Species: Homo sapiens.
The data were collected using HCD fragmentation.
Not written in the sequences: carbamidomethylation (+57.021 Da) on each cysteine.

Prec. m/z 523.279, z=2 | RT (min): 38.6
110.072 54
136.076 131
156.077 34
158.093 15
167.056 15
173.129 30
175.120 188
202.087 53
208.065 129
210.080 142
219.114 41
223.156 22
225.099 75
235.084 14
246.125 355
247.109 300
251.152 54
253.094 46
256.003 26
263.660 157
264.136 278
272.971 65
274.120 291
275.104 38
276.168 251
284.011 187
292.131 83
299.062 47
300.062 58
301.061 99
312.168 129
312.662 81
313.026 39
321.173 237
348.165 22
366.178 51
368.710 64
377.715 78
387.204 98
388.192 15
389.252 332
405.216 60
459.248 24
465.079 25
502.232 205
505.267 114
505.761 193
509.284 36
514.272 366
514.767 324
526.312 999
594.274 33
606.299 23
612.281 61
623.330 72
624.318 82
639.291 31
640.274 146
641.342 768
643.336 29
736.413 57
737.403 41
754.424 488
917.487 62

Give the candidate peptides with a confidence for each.
QYLN(+0.98)HITR
Confidence: 99%
Close rivals: none

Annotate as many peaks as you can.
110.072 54 imm H
136.076 131 imm Y
156.077 34 n/a
158.093 15 y1-NH3
167.056 15 n/a
173.129 30 n/a
175.120 188 y1
202.087 53 n/a
208.065 129 n/a
210.080 142 n/a
219.114 41 n/a
223.156 22 int HI-CO
225.099 75 int N(+0.98)H-CO
235.084 14 n/a
246.125 355 n/a
247.109 300 n/a
251.152 54 int HI
253.094 46 int N(+0.98)H
256.003 26 n/a
263.660 157 y4++
264.136 278 a2
272.971 65 n/a
274.120 291 b2-H2O
275.104 38 b2-NH3
276.168 251 y2
284.011 187 n/a
292.131 83 b2
299.062 47 n/a
300.062 58 n/a
301.061 99 n/a
312.168 129 y5-H2O++
312.662 81 y5-NH3++
313.026 39 n/a
321.173 237 y5++
348.165 22 n/a
366.178 51 int LN(+0.98)H
368.710 64 y6-H2O++
377.715 78 y6++
387.204 98 b3-H2O
388.192 15 b3-NH3
389.252 332 y3
405.216 60 b3
459.248 24 y7++
465.079 25 n/a
502.232 205 b4-H2O
505.267 114 n/a
505.761 193 n/a
509.284 36 y4-NH3
514.272 366 parent-H2O++
514.767 324 parent-NH3++
526.312 999 y4
594.274 33 n/a
606.299 23 n/a
612.281 61 n/a
623.330 72 y5-H2O
624.318 82 y5-NH3
639.291 31 b5-H2O
640.274 146 b5-NH3
641.342 768 y5
643.336 29 n/a
736.413 57 y6-H2O
737.403 41 y6-NH3
754.424 488 y6
917.487 62 y7

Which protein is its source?
E3 ubiquitin-protein ligase SMURF2 (SMURF2, Q9HAU4), residues 174 to 181.

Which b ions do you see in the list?
b2 and b3.

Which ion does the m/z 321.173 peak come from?
That's y5++ at m/z 321.173, in other words the last 5 residues (NHITR), charge 2+.